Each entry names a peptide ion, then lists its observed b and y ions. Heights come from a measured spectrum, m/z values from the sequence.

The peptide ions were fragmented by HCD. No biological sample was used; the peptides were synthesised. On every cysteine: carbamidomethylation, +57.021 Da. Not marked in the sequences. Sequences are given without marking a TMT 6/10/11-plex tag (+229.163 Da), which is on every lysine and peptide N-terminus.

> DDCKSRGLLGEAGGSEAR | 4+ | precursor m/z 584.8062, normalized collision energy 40
175.119	49	y1
231.619	1	y4++
246.156	100	y2
260.130	1	y5++
345.197	15	b1
375.199	6	y3
407.553	7	b6+++
426.561	4	b7+++
460.224	24	b2
462.231	6	y4
464.255	4	b8+++
489.260	12	b4++
501.950	4	b9+++
519.252	11	y5
520.957	7	b10+++
532.776	6	b5++
563.971	25	b11+++
572.990	1	y15+++
576.274	33	y6
587.650	9	b12+++
606.658	13	b13+++
610.827	1	b6++
620.255	1	b3
625.665	14	b14+++
626.334	18	y16+++
639.337	3	b7++
647.311	23	y7
654.675	8	b15+++
664.676	6	y17+++
680.352	2	y14++
695.879	2	b8++
697.690	10	b16+++
721.369	6	b17+++
752.421	2	b9++
776.353	4	y8
780.932	2	b10++
833.375	13	y9
845.453	6	b11++
880.972	2	b12++
909.483	2	b13++
937.993	4	b14++
946.459	5	y10
981.509	2	b15++
1059.543	1	y11
1116.564	4	y12

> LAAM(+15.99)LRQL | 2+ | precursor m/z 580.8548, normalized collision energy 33
132.102	11	y1
260.160	21	y2
343.254	100	b1
414.291	41	b2
416.262	12	y3
451.278	88	b6++
485.328	51	b3
529.346	22	y4
632.364	57	b4
745.448	18	b5
747.418	9	y6
818.455	44	y7

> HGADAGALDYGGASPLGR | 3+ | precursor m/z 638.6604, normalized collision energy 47
175.119	21	y1
184.118	8	b1++
212.629	15	b2++
221.642	2	y4++
232.140	8	y2
248.147	14	b3++
305.661	100	b4++
341.180	28	b5++
345.224	3	y3
367.229	30	b1
369.690	74	b6++
405.209	7	b7++
424.251	19	b2
442.277	20	y4
495.288	17	b3
529.309	12	y5
600.346	5	y6
610.315	57	b4
657.368	15	y7
681.352	12	b5
714.389	37	y8
738.373	42	b6
809.410	18	b7
877.453	13	y9
992.480	6	y10
1037.521	4	b9

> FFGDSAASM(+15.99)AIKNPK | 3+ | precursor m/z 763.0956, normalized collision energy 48
376.276	43	y1
377.239	66	b1
472.818	5	y4++
473.328	100	y2
524.307	18	b2
529.360	2	y5++
564.879	3	y6++
581.328	12	b3
587.371	14	y3
696.355	51	b4
783.387	22	b5
854.425	16	b6
925.462	8	b7
944.629	2	y4
1012.494	7	b8

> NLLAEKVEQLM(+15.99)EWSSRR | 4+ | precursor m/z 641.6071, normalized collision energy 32
175.119	62	y1
344.213	15	b1
346.185	92	y5++
410.707	15	y6++
457.297	23	b2
505.284	23	y4
564.363	62	b6++
570.381	23	b3
598.656	23	y12+++
604.796	15	y9++
613.897	62	b7++
665.349	15	y14+++
678.419	92	b8++
691.363	15	y5
703.044	15	y15+++
740.738	15	y16+++
742.448	100	b9++
770.461	23	b5
797.103	54	b16+++
798.990	69	b10++
820.406	8	y6
872.508	15	b11++
937.029	46	b12++